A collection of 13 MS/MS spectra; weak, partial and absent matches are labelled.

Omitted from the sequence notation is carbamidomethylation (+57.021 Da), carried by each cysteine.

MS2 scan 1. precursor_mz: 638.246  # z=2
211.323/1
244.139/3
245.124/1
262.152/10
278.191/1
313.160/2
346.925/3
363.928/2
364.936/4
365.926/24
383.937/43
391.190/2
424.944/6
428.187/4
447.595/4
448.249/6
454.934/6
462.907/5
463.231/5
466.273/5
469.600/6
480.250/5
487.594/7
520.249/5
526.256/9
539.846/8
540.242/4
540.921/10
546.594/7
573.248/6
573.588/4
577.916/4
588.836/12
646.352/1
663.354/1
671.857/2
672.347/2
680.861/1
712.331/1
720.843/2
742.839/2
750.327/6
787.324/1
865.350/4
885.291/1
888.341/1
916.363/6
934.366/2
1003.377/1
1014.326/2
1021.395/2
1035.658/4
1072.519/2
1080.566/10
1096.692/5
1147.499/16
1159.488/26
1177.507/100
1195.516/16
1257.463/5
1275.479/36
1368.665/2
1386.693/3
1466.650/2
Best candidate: RSS(ph)DTEEESR 0.85 or RS(ph)SDTEEESR 0.05
Mods: phosphorylation on S3 | Calculated mass: 1274.4776 Da | Cleavages seen: 5 of 9 | Species: Homo sapiens | Order taken from the database: R1-S2, T5-E7, S9-R10
Marked peaks (top candidate):
| m/z | ion |
|---|---|
| 262.152 | y2 |
| 391.190 | y3 |
| 750.327 | y6 |
| 865.350 | y7 |
| 244.139 | b2 |
| 885.291 | b7 |
| 1014.326 | b8 |
| 245.124 | y2-NH3 |
| 934.366 | y8-H3PO4 |
| 1021.395 | y9-H3PO4 |
| 313.160 | b3-H3PO4 |
| 428.187 | b4-H3PO4 |
| 787.324 | b7-H3PO4 |
| 916.363 | b8-H3PO4 |
| 1003.377 | b9-H3PO4 |
| 1275.479 | precursor |

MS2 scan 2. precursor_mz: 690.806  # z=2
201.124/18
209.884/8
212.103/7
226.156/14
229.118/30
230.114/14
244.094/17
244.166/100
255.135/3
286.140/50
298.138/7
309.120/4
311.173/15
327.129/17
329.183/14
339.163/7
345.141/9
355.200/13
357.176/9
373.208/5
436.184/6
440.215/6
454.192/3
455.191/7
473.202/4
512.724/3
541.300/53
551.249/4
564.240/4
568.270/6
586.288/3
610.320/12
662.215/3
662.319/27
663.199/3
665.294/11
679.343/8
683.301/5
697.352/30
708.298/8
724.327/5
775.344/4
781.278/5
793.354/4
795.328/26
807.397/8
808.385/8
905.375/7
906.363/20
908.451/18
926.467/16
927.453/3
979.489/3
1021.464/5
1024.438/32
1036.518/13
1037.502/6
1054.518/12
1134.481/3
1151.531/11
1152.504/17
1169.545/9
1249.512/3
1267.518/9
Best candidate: IDGATQSS(ph)PAEPK 0.99
Mods: phosphorylation on S8 | Calculated mass: 1379.5970 Da | Cleavages seen: 9 of 12 | Species: Homo sapiens | Order taken from the database: T5-Q6, P9-A10, P12-K13
Marked peaks:
| m/z | ion |
|---|---|
| 244.166 | y2 |
| 373.208 | y3 |
| 541.300 | y5 |
| 708.298 | y6 |
| 795.328 | y7 |
| 1024.438 | y9 |
| 512.724 | y9 2+ |
| 1152.504 | y11 |
| 1267.518 | y12 |
| 229.118 | b2 |
| 286.140 | b3 |
| 357.176 | b4 |
| 586.288 | b6 |
| 226.156 | y2-H2O |
| 355.200 | y3-H2O |
| 610.320 | y6-H3PO4 |
| 697.352 | y7-H3PO4 |
| 905.375 | y8-H2O |
| 906.363 | y8-NH3 |
| 926.467 | y9-H3PO4 |
| 1054.518 | y11-H3PO4 |
| 1134.481 | y11-H2O |
| 1169.545 | y12-H3PO4 |
| 1249.512 | y12-H2O |
| 339.163 | b4-H2O |
| 440.215 | b5-H2O |
| 568.270 | b6-H2O |
| 201.124 | a2 |
| 329.183 | a4 |
| 212.103 | int. TQ-H2O |
| 230.114 | int. TQ |
| 244.094 | int. DGA |
| 298.138 | int. PAE |
| 345.141 | int. DGAT |

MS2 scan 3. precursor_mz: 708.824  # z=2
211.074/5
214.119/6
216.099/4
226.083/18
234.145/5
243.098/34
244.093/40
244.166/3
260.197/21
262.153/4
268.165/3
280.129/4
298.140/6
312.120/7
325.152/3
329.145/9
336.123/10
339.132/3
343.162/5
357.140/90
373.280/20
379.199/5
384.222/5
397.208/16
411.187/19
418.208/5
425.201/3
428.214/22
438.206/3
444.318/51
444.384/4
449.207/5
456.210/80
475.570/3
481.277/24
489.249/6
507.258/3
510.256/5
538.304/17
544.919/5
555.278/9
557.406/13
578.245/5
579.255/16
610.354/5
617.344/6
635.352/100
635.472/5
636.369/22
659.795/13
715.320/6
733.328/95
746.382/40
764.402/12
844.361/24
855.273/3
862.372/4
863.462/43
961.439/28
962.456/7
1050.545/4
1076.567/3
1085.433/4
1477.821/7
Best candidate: (ac)-AENVVEPGPPS(ph)AK 0.99
Mods: acetylation on the N-terminus and phosphorylation on S11 | Calculated mass: 1415.6334 Da | Cleavages seen: 6 of 12 | Species: Homo sapiens | Order taken from the database: A1-E2, P7-G8, P9-K13
Marked peaks:
| m/z | ion |
|---|---|
| 579.255 | y5 |
| 733.328 | y7 |
| 862.372 | y8 |
| 961.439 | y9 |
| 243.098 | b2 |
| 357.140 | b3 |
| 456.210 | b4 |
| 555.278 | b5 |
| 384.222 | y4-H3PO4 |
| 481.277 | y5-H3PO4 |
| 538.304 | y6-H3PO4 |
| 635.352 | y7-H3PO4 |
| 715.320 | y7-H2O |
| 764.402 | y8-H3PO4 |
| 844.361 | y8-H2O |
| 863.462 | y9-H3PO4 |
| 1076.567 | y11-H3PO4 |
| 339.132 | b3-H2O |
| 329.145 | a3 |
| 428.214 | a4 |
| 214.119 | int. NV |
| 216.099 | int. EN-CO |
| 226.083 | int. EN-H2O |
| 244.093 | int. EN |
| 325.152 | int. ENV-H2O |
| 343.162 | int. ENV |

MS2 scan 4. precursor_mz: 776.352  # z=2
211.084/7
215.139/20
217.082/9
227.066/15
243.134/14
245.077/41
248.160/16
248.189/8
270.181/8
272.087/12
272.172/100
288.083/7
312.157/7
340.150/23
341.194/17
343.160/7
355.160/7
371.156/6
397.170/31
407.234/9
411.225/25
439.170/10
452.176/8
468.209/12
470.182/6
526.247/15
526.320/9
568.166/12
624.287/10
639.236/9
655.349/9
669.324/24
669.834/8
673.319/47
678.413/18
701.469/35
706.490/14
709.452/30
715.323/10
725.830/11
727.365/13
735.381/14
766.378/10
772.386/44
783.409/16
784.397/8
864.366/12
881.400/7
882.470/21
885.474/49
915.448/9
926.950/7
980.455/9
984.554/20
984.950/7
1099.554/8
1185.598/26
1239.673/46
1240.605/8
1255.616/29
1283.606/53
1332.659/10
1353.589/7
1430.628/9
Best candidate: TPS(ph)SDVLVFDYTK 0.55 or TPSS(ph)DVLVFDYTK 0.40
Marked peaks (top candidate):
| m/z | ion |
|---|---|
| 248.160 | y2 |
| 411.225 | y3 |
| 526.247 | y4 |
| 673.319 | y5 |
| 772.386 | y6 |
| 885.474 | y7 |
| 984.554 | y8 |
| 1099.554 | y9 |
| 1353.589 | y11 |
| 725.830 | y12 2+ |
| 568.166 | b5 |
| 1255.616 | y11-H3PO4 |
| 355.160 | b4-H3PO4 |
| 470.182 | b5-H3PO4 |
| 727.365 | precursor-H3PO4 2+ |

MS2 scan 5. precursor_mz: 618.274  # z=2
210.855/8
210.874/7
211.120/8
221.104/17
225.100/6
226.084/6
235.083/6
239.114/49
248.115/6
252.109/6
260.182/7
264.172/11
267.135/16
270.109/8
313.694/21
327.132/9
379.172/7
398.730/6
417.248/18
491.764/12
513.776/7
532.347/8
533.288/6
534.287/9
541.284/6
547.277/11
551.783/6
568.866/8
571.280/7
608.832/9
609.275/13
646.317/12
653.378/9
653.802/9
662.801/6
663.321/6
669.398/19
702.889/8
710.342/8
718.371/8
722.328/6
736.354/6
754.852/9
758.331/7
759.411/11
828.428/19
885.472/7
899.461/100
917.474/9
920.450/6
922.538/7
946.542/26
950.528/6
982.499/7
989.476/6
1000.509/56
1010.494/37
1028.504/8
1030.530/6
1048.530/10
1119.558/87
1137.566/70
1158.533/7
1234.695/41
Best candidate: HTAS(ph)INDLER 0.99
Mods: phosphorylation on S4 | Calculated mass: 1234.5343 Da | Cleavages seen: 4 of 9 | Species: Homo sapiens | Order taken from the database: H1-T2, A3-S4, N6-D7, L8-R10
Marked peaks:
| m/z | ion |
|---|---|
| 417.248 | y3 |
| 646.317 | y5 |
| 759.411 | y6 |
| 239.114 | b2 |
| 828.428 | y7-H3PO4 |
| 899.461 | y8-H3PO4 |
| 1000.509 | y9-H3PO4 |
| 221.104 | b2-H2O |
| 379.172 | b4-H3PO4 |
| 211.120 | a2 |
| 609.275 | precursor-H2O 2+ |

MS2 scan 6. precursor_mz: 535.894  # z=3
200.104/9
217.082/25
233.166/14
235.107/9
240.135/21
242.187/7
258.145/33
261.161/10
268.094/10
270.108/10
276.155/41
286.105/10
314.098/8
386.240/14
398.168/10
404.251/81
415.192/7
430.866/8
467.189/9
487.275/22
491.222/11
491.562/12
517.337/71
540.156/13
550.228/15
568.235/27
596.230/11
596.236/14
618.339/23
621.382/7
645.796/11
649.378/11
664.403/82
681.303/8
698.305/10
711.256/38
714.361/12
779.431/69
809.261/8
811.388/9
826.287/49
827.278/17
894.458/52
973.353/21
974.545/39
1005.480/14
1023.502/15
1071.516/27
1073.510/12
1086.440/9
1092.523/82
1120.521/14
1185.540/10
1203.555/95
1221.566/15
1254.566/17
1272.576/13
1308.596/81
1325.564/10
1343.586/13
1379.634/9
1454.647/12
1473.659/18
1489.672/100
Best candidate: QASES(ph)EDDFIKEK 0.70 or QAS(ph)ESEDDFIKEK 0.30
Species: Homo sapiens
Marked peaks (top candidate):
| m/z | ion |
|---|---|
| 276.155 | y2 |
| 404.251 | y3 |
| 517.337 | y4 |
| 664.403 | y5 |
| 779.431 | y6 |
| 894.458 | y7 |
| 1023.502 | y8 |
| 200.104 | b2 |
| 258.145 | y2-H2O |
| 386.240 | y3-H2O |
| 1092.523 | y9-H3PO4 |
| 1221.566 | y10-H3PO4 |
| 1308.596 | y11-H3PO4 |
| 1379.634 | y12-H3PO4 |
| 270.108 | b3-NH3 |
| 398.168 | b4-H2O |
| 681.303 | b12-H3PO4 2+ |
| 217.082 | int. SE |
| 233.166 | int. FI-CO |
| 242.187 | int. IK |
| 261.161 | int. FI |

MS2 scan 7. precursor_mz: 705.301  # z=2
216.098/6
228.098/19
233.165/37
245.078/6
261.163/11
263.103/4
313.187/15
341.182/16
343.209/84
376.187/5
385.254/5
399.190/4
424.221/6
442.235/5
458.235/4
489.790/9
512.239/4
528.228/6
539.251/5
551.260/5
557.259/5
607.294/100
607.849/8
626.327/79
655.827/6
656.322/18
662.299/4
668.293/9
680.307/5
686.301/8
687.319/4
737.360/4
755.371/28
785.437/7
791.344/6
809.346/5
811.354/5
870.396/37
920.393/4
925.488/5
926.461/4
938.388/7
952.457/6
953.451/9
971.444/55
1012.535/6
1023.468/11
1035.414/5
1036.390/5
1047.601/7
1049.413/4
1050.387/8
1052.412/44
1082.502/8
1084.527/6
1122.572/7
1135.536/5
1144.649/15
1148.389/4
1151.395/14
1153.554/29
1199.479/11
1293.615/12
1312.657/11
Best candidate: TGS(ph)LTDEPADPAR 0.90 or T(ph)GSLTDEPADPAR 0.10
Mods: phosphorylation on S3 | Calculated mass: 1408.5872 Da | Cleavages seen: 7 of 12 | Species: Homo sapiens | Order taken from the database: T1-S3, P8-A9, P11-R13
Marked peaks (top candidate):
| m/z | ion |
|---|---|
| 343.209 | y3 |
| 458.235 | y4 |
| 626.327 | y6 |
| 755.371 | y7 |
| 870.396 | y8 |
| 971.444 | y9 |
| 1084.527 | y10 |
| 737.360 | y7-H2O |
| 1153.554 | y11-H3PO4 |
| 228.098 | b3-H3PO4 |
| 341.182 | b4-H3PO4 |
| 557.259 | b6-H3PO4 |
| 686.301 | b7-H3PO4 |
| 245.078 | int. DE |

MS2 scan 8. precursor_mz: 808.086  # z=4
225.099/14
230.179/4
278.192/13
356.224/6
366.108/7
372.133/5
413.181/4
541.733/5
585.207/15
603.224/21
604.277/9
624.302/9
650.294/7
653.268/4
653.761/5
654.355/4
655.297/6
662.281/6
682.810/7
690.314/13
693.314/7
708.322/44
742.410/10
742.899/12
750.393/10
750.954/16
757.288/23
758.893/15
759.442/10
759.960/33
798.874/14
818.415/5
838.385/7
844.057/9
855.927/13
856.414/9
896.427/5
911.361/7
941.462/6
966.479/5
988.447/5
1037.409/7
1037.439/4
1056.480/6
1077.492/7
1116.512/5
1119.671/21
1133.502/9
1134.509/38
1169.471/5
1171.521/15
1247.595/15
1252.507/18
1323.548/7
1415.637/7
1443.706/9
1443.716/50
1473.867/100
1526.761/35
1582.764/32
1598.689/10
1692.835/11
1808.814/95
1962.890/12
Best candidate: SHM(ox)SGSPGPGGSNT(ph)APST(ph)PVIGGSDKPGMEEK 0.40 or SHM(ox)SGSPGPGGS(ph)NTAPST(ph)PVIGGSDKPGMEEK 0.25 or SHM(ox)SGSPGPGGSNT(ph)APS(ph)TPVIGGSDKPGMEEK 0.15 or SHM(ox)SGSPGPGGS(ph)NTAPS(ph)TPVIGGSDKPGMEEK 0.10
Species: Homo sapiens
Marked peaks (top candidate):
| m/z | ion |
|---|---|
| 690.314 | y6 |
| 818.415 | y7 |
| 1077.492 | y10 |
| 1134.509 | y11 |
| 1247.595 | y12 |
| 624.302 | y12 2+ |
| 1443.716 | y14 |
| 1808.814 | y17 |
| 225.099 | b2 |
| 372.133 | b3 |
| 603.224 | b6 |
| 757.288 | b8 |
| 911.361 | b10 |
| 1169.471 | b13 |
| 1116.512 | y11-H2O |
| 1526.761 | y15-H3PO4 |
| 855.927 | y17-H3PO4 2+ |
| 1962.890 | y19-H3PO4 |
| 585.207 | b6-H2O |
| 1037.409 | b12-H2O |
| 1252.507 | b14-H3PO4 |
| 1323.548 | b15-H3PO4 |
| 662.281 | b15-H3PO4 2+ |
| 366.108 | int. PST(ph) |
| 413.181 | int. PGGSN |

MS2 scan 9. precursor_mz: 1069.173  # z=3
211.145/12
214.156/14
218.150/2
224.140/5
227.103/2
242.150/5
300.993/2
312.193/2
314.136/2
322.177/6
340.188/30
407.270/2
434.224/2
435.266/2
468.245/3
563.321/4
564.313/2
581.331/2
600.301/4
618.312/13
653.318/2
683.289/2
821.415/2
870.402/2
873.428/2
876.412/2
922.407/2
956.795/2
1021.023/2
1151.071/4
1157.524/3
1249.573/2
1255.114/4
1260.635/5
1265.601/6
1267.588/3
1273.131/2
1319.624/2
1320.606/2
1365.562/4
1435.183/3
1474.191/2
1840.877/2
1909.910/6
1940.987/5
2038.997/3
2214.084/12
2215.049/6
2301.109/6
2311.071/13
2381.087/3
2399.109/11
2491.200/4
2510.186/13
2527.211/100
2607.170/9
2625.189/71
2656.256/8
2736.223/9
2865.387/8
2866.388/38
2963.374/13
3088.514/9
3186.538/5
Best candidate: QLPLEPESPSGQVGPRPAPPQEES(ph)PSSEAK 0.90
Mods: phosphorylation on S24 | Calculated mass: 3204.4976 Da | Cleavages seen: 8 of 29 | Species: Homo sapiens | Order taken from the database: Q1-L2, P3-E5, P6-E7, S8-V13, G14-A18, P19-S24, P25-S26, S27-E28, A29-K30
Marked peaks:
| m/z | ion |
|---|---|
| 218.150 | y2 |
| 434.224 | y4 |
| 618.312 | y6 |
| 1365.562 | y12 |
| 683.289 | y12 2+ |
| 922.407 | y17 2+ |
| 2399.109 | y23 |
| 2625.189 | y25 |
| 242.150 | b2 |
| 581.331 | b5 |
| 600.301 | y6-H2O |
| 1267.588 | y12-H3PO4 |
| 873.428 | y17-H3PO4 2+ |
| 2214.084 | y22-H3PO4 |
| 2301.109 | y23-H3PO4 |
| 2381.087 | y23-H2O |
| 1151.071 | y23-H3PO4 2+ |
| 2527.211 | y25-H3PO4 |
| 2607.170 | y25-H2O |
| 2656.256 | y26-H3PO4 |
| 2736.223 | y26-H2O |
| 2866.388 | y28-H3PO4 |
| 1474.191 | y28-NH3 2+ |
| 224.140 | b2-H2O |
| 322.177 | b3-NH3 |
| 435.266 | b4-NH3 |
| 563.321 | b5-H2O |
| 564.313 | b5-NH3 |
| 214.156 | a2 |
| 211.145 | int. LP |
| 227.103 | int. EP |
| 314.136 | int. PES |
| 340.188 | int. PLE |
| 653.318 | int. PLEPES |

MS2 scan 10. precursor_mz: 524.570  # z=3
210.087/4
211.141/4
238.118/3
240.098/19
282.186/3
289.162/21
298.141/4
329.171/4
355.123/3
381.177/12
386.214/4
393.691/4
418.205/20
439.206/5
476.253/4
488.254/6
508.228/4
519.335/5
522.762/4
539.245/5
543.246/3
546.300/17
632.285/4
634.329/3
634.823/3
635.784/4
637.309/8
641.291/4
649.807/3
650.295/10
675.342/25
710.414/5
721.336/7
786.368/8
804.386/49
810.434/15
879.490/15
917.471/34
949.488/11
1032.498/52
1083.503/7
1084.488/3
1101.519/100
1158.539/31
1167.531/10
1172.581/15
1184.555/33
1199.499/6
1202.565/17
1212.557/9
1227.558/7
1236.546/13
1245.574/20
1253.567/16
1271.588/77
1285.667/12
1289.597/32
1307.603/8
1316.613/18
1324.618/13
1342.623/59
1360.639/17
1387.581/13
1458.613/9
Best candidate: LASTS(ph)DIEEKENR 0.75 or LAS(ph)TSDIEEKENR 0.15 or LAST(ph)SDIEEKENR 0.10
Species: Homo sapiens
Marked peaks (top candidate):
| m/z | ion |
|---|---|
| 289.162 | y2 |
| 418.205 | y3 |
| 546.300 | y4 |
| 675.342 | y5 |
| 804.386 | y6 |
| 917.471 | y7 |
| 1032.498 | y8 |
| 1199.499 | y9 |
| 1387.581 | y11 |
| 1458.613 | y12 |
| 329.171 | y5-H2O 2+ |
| 786.368 | y6-H2O |
| 393.691 | y6-H2O 2+ |
| 1101.519 | y9-H3PO4 |
| 1202.565 | y10-H3PO4 |
| 1289.597 | y11-H3PO4 |
| 1360.639 | y12-H3PO4 |

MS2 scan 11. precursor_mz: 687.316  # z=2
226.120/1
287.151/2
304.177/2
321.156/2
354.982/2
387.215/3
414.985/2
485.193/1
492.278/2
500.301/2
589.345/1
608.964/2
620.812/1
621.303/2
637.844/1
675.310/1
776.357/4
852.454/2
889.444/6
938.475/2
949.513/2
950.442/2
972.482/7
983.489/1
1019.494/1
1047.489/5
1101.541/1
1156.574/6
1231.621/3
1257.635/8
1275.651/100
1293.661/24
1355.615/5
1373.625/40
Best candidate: FRT(ph)ITSSYYR 0.90
Mods: phosphorylation on T3 | Calculated mass: 1372.6177 Da | Cleavages seen: 4 of 9 | Order taken from the database: F1-R2, S6-R10
Marked peaks:
| m/z | ion |
|---|---|
| 675.310 | y5 |
| 776.357 | y6 |
| 889.444 | y7 |
| 304.177 | b2 |
| 485.193 | b3 |
| 321.156 | y2-NH3 |
| 972.482 | y8-H3PO4 |
| 287.151 | b2-NH3 |
| 387.215 | b3-H3PO4 |
| 500.301 | b4-H3PO4 |
| 938.475 | b8-H3PO4 |
| 1101.541 | b9-H3PO4 |
| 1373.625 | precursor |

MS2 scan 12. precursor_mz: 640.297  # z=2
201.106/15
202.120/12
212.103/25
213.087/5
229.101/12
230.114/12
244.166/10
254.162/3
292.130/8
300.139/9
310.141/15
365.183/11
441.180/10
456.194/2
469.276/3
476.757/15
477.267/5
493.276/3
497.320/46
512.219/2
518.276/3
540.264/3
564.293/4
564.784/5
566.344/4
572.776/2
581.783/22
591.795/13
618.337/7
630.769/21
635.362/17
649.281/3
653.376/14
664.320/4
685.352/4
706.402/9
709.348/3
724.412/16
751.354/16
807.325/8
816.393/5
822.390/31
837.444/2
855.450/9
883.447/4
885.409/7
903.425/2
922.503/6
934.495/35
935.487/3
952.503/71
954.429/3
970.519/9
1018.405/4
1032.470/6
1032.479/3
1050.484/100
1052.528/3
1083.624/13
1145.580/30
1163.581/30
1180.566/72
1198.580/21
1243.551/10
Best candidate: QTPMASS(ph)PRPK 0.99
Mods: phosphorylation on S7 | Calculated mass: 1278.5792 Da | Cleavages seen: 6 of 10 | Species: Homo sapiens | Order taken from the database: Q1-T2, P3-M4, P8-R9, P10-K11
Marked peaks:
| m/z | ion |
|---|---|
| 244.166 | y2 |
| 497.320 | y4 |
| 664.320 | y5 |
| 751.354 | y6 |
| 822.390 | y7 |
| 1050.484 | y9 |
| 230.114 | b2 |
| 566.344 | y5-H3PO4 |
| 653.376 | y6-H3PO4 |
| 724.412 | y7-H3PO4 |
| 855.450 | y8-H3PO4 |
| 952.503 | y9-H3PO4 |
| 1032.470 | y9-H2O |
| 476.757 | y9-H3PO4 2+ |
| 212.103 | b2-H2O |
| 213.087 | b2-NH3 |
| 310.141 | b3-NH3 |
| 441.180 | b4-NH3 |
| 512.219 | b5-NH3 |
| 202.120 | a2 |
| 201.106 | int. PM-CO |
| 229.101 | int. PM |
| 254.162 | int. PR |
| 300.139 | int. PMA |

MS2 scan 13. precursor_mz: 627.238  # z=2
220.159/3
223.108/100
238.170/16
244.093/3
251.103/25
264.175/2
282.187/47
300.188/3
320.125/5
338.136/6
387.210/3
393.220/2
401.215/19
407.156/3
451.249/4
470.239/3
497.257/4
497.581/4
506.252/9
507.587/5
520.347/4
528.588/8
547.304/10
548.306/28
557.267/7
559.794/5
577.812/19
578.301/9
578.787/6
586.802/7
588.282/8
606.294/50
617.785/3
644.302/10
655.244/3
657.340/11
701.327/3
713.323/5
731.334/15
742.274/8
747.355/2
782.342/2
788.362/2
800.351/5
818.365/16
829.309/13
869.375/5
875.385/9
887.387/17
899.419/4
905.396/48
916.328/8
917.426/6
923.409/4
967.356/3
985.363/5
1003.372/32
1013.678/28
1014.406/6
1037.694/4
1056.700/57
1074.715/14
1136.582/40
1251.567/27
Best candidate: SYSSSSSS(ph)PER 0.85 or SYSSSSS(ph)SPER 0.15
Mods: phosphorylation on S8 | Calculated mass: 1252.4609 Da | Cleavages seen: 6 of 10 | Species: Homo sapiens | Order taken from the database: S1-Y2, S7-S8, P9-R11
Marked peaks (top candidate):
| m/z | ion |
|---|---|
| 401.215 | y3 |
| 655.244 | y5 |
| 742.274 | y6 |
| 829.309 | y7 |
| 1003.372 | y9 |
| 251.103 | b2 |
| 338.136 | b3 |
| 470.239 | y4-H3PO4 |
| 557.267 | y5-H3PO4 |
| 644.302 | y6-H3PO4 |
| 731.334 | y7-H3PO4 |
| 818.365 | y8-H3PO4 |
| 905.396 | y9-H3PO4 |
| 985.363 | y9-H2O |
| 320.125 | b3-H2O |
| 407.156 | b4-H2O |
| 223.108 | a2 |

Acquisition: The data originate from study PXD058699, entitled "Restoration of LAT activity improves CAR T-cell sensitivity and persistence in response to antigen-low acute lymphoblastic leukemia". Material from Homo sapiens was analysed. The proteins had been digested by trypsin. Spectra were acquired on Q Exactive HF-X. Note that fragments of known charge are reported as if singly charged.